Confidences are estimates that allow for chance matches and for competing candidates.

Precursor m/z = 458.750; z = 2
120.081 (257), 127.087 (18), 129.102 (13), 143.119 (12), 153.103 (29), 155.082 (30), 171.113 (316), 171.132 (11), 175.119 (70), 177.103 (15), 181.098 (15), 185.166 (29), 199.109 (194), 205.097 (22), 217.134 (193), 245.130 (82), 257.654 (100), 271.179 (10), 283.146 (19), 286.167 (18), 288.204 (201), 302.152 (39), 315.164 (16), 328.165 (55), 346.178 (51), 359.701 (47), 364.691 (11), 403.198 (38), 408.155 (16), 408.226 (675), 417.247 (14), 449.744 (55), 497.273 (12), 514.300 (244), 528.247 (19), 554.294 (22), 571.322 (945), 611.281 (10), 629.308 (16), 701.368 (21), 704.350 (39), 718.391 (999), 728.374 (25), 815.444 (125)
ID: TPFGPELR, probability 50%; or TPFGPEIR, probability 50%
Neutral mass: 915.485 Da
Annotated peaks under the best match: 718.391 (y6), 571.322 (y5), 408.226 (y7++), 171.113 (a2), 120.081 (immonium F), 514.300 (y4), 288.204 (y2), 199.109 (b2), 217.134 (int(PF-CO)), 815.444 (y7), 257.654 (y4++), 245.130 (int(PF)), 175.119 (y1), 449.744 (prec-H2O++), 328.165 (b3-H2O), 346.178 (b3), 359.701 (y6++), 302.152 (int(PFG)), 403.198 (b4), 155.082 (int(GP)), 554.294 (y5-NH3), 205.097 (int(FG)), 701.368 (y6-NH3), 528.247 (int(PFGPE)), 286.167 (y5++), 127.087 (int(GP-CO)), 177.103 (int(FG-CO)), 181.098 (b2-H2O), 417.247 (y3), 497.273 (y4-NH3), 271.179 (y2-NH3), 611.281 (b6-H2O)

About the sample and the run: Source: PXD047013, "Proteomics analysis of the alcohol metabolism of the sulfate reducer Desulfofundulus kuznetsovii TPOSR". Sample organism: Desulfofundulus sp. TPOSR. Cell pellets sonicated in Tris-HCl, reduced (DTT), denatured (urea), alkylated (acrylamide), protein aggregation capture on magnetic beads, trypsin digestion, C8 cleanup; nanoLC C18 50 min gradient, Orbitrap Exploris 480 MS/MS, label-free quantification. Recorded for this sample: strain: TPOSR (DSM 110707); genome: GCF_011393055.1; material: cells; treatment: lactate (20 mM) as electron donor; time: mid-exponential phase. The protease here was trypsin. Instrument: Orbitrap Exploris 480; fragmentation: HCD.